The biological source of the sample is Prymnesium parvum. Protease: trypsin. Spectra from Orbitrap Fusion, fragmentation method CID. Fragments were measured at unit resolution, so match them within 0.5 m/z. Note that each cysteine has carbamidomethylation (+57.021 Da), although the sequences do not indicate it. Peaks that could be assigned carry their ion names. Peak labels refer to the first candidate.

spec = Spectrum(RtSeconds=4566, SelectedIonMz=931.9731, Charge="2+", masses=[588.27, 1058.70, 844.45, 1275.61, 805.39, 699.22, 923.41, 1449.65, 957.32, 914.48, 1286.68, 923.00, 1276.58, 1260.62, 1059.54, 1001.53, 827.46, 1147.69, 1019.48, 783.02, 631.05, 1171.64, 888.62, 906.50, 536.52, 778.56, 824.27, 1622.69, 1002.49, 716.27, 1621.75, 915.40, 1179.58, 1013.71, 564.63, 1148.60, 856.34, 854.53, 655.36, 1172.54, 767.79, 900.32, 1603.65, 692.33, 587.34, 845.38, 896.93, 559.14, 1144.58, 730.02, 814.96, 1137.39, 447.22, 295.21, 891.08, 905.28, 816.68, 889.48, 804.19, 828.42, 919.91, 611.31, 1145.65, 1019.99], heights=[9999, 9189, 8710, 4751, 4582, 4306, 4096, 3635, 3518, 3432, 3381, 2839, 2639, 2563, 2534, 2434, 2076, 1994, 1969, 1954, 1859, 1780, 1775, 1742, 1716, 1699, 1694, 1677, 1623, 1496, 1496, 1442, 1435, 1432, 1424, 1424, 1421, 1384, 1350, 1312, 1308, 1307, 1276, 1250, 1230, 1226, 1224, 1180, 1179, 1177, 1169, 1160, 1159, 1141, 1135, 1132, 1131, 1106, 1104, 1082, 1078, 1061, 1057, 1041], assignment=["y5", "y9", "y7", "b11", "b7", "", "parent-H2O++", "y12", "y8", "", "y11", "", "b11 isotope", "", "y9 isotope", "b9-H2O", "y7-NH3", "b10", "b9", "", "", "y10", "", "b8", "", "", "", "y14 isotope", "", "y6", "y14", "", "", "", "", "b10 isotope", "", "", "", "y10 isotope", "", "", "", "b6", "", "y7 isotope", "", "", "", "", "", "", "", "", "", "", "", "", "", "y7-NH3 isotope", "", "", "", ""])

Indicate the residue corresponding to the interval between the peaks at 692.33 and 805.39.
Difference 113.06, in line with leucine or isoleucine (L/I) (residue mass 113.08).

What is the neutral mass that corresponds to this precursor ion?
By the relation M = (m/z − 1.00728) × 2, M is 1861.932 Da.

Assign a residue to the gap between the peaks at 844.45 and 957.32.
It works out to 112.87, which fits leucine or isoleucine (L/I) (residue mass 113.08).

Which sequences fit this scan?
LQTAYDITIQQPTENK
Probability correct: 0.99

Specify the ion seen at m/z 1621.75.
It is y14 at m/z 1621.75: the last 14 residues (TAYDITIQQPTENK), charge 1+.

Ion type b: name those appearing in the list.
b6, b7, b8, b9, b10 and b11.

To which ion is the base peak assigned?
What appears at m/z 588.27 is y5, namely the last 5 residues (PTENK), charge 1+.

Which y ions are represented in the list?
y5, y6, y7, y8, y9, y10, y11, y12 and y14.